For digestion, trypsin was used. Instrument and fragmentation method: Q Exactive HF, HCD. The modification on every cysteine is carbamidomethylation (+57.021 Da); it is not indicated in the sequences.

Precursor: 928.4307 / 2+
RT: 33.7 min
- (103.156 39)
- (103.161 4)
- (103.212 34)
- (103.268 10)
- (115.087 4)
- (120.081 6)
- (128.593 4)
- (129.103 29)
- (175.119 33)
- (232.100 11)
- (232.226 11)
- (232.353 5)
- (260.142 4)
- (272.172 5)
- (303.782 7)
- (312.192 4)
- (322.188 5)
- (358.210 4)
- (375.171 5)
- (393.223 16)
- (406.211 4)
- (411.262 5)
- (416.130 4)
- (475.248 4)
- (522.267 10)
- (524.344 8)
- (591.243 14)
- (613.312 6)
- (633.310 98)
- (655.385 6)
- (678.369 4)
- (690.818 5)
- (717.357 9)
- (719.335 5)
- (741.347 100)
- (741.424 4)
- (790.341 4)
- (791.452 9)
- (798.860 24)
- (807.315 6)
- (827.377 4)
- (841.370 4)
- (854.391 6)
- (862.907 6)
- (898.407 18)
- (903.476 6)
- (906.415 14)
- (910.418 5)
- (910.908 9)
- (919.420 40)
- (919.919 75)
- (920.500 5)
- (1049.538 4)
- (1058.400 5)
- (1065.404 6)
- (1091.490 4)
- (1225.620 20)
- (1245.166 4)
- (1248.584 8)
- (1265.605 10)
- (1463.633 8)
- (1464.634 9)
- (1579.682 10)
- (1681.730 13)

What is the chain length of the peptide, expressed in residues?
The peptide is 15 residues long.

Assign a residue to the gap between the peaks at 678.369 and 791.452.
The observed gap, 113.083, agrees with the residue mass of leucine or isoleucine (L/I), 113.084.

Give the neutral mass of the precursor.
1854.847 Da, which is the difference m/z − 1.00728 multiplied by 2.

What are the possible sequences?
MKDTDSEEEIREAFR
Reliability: confident, 99%
Next best: none in contention

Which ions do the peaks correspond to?
120.081 imm(F)
175.119 y1
260.142 b2
322.188 y2
375.171 b3
393.223 y3
522.267 y4
591.243 b5
633.310 y10^2+
678.369 y5
690.818 y11^2+
741.347 y12^2+
790.341 y13-NH3^2+
791.452 y6
798.860 y13^2+
807.315 b7
841.370 b14^2+
854.391 y14-NH3^2+
862.907 y14^2+
903.476 y7-NH3
919.420 precursor-H2O^2+
919.919 precursor-NH3^2+
920.500 y7
1049.538 y8
1065.404 b9
1248.584 y10-NH3
1265.605 y10
1463.633 b12
1464.634 b12 13C
1579.682 y13-NH3
1681.730 b14

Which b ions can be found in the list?
b2, b3, b5, b7, b9, b12 and b14.

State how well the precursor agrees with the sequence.
The calculated m/z equals 928.4282; accordingly, the error equals +2.7 ppm.

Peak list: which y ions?
y1, y2, y3, y4, y5, y6, y7, y8, y10, y11, y12, y13 and y14.